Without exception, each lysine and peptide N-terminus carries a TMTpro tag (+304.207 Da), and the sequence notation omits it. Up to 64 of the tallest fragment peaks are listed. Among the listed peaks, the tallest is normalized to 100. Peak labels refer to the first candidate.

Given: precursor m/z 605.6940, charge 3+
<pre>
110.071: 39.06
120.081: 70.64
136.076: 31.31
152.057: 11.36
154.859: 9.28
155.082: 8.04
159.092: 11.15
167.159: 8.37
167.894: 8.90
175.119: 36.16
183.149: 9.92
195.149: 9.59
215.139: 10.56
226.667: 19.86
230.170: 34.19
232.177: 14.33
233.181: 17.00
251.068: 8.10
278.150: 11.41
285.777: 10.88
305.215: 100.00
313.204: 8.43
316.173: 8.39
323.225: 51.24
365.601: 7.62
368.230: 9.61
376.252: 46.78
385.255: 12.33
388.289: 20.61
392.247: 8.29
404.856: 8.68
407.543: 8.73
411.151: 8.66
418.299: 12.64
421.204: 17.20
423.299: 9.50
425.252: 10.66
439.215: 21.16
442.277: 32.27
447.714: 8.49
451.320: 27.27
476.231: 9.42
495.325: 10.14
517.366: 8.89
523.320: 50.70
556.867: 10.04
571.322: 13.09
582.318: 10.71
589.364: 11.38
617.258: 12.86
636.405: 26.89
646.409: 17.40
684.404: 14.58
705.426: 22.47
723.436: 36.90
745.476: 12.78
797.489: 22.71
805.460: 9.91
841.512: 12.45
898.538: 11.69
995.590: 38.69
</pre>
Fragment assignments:
120.081,F immonium
175.119,y1
305.215,tag ion
368.230,y3-NH3
376.252,b1
385.255,y3
425.252,y4-NH3
442.277,y4
495.325,a2
523.320,b2
571.322,y5
636.405,b3
684.404,y6
705.426,b4-H2O
723.436,b4
797.489,y7
898.538,y8
995.590,y9
Hits:
* AFLSPPTLLEGPLR: 0.99
Elemental formula: C79[13C]7H140N18[15N]2O22
Precursor mass error: -1.4 ppm
Intensity explained: 48%
Cleavages seen: 12 of 13
Protein: Melanoma inhibitory activity protein 2 (MIA2, Q96PC5)
Position in protein: 1141-1154
Organism: Homo sapiens
Observed mass: 1814.060 Da
Order not fixed by the main ion series: P12-L13

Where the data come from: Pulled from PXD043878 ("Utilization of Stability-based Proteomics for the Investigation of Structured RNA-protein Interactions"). The sample was obtained from Homo sapiens. Digestion of the proteins employed trypsin. The fragmentation method was HCD, and the measurements were made on Orbitrap Exploris 480.